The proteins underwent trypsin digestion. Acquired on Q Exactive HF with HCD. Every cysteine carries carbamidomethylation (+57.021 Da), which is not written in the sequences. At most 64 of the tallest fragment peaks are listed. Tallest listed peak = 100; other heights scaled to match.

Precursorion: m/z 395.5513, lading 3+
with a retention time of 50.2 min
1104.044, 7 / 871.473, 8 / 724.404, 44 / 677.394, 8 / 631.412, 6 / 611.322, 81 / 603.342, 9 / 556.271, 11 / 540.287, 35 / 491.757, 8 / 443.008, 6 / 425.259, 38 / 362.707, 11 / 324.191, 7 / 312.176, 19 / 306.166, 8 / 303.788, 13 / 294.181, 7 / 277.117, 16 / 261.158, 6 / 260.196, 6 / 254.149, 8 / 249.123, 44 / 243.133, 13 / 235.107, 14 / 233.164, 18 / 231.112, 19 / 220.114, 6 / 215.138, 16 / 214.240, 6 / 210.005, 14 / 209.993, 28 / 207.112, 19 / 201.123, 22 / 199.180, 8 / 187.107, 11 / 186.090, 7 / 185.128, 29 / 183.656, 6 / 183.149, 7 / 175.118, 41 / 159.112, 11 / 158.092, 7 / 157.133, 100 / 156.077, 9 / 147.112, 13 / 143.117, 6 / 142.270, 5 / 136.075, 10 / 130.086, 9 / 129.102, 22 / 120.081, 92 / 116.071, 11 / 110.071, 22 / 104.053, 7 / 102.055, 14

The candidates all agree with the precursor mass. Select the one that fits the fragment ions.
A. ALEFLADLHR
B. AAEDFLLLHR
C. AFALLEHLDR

Candidate A.

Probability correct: 0.99
Assigned peaks: 102.055 is imm E; 110.071 is imm H; 120.081 is imm F; 157.133 is a2; 158.092 is y1-NH3; 175.118 is y1; 185.128 is b2; 215.138 is internal-LE-CO; 233.164 is internal-FL-CO; 243.133 is internal-LE; 249.123 is internal-EF-CO; 261.158 is internal-FL; 277.117 is internal-EF; 306.166 is y5²⁺; 312.176 is y2; 362.707 is y6²⁺; 425.259 is y3; 491.757 is y8-H2O²⁺; 540.287 is y4; 611.322 is y5; 724.404 is y6; 871.473 is y7